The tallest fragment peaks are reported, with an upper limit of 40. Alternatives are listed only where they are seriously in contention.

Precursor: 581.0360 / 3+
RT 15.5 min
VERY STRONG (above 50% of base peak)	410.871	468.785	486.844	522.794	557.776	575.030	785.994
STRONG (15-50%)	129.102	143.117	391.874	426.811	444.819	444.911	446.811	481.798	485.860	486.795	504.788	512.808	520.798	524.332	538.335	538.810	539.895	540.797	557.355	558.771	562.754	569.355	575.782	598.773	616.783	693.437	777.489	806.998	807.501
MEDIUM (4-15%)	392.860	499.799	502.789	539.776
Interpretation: AVGKNKRLTKGGKKGAK 0.60
Observed mass: 1740.086 Da
Peak assignments: 129.102 -> y1-H2O, 143.117 -> a2, 524.332 -> y15^3+, 557.355 -> y16^3+, 575.030 -> precursor-H2O^3+, 693.437 -> y13^2+, 777.489 -> y15-NH3^2+, 785.994 -> y15^2+

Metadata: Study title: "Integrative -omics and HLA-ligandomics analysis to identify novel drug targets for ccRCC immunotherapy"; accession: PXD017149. The sample analysed here came from Homo sapiens. Recorded for this sample: material: tumor tissue; clinical group: clear cell renal cell carcinoma; extract: HLA class II peptides (Tü39 and L243 immunoprecipitation). No enzymatic digestion preceded the measurement of these peptides. MS instrument: LTQ Orbitrap | fragmentation: HCD.